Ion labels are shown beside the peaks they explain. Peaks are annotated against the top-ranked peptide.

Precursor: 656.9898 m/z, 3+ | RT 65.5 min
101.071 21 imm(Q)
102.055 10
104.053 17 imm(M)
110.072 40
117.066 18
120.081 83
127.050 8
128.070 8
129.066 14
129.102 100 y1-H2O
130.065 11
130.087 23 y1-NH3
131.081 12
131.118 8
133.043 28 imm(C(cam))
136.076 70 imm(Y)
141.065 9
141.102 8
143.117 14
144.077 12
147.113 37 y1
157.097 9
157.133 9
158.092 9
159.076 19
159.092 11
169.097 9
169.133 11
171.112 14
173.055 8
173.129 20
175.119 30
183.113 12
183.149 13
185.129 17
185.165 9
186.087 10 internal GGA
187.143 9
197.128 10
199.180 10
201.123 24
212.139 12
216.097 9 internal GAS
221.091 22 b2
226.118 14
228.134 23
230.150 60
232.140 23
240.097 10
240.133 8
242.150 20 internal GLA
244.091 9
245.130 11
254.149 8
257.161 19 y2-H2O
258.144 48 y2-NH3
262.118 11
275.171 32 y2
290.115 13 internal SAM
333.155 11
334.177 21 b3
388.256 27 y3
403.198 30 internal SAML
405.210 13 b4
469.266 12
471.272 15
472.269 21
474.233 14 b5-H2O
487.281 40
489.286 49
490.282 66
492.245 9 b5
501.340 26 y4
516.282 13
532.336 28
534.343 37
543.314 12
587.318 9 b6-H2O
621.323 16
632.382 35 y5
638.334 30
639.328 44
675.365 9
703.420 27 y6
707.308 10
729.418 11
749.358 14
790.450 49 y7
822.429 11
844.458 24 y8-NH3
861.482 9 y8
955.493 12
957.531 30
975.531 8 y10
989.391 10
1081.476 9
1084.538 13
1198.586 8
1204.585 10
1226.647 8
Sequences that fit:
#1 YGLASIC(+57.02)N(+0.98)GGGGASAMLIQK - 99%
Modified residues: carbamidomethylation on C7 and deamidation on N8
Theoretical neutral mass: 1967.9445 Da
Mass error: +1.6 ppm
Intensity explained: 38%
From protein: Acetyl-CoA acetyltransferase, mitochondrial (ACAT1, P24752)
Taxon: Homo sapiens
Observed mass: 1967.948 Da
Residues the ladder does not order: Y1-G2, I6-G10

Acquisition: The sample is from Homo sapiens. The sample: material: liver tissue; method: LC-MS/MS, Q Exactive HF. Ion dissociation was performed by HCD.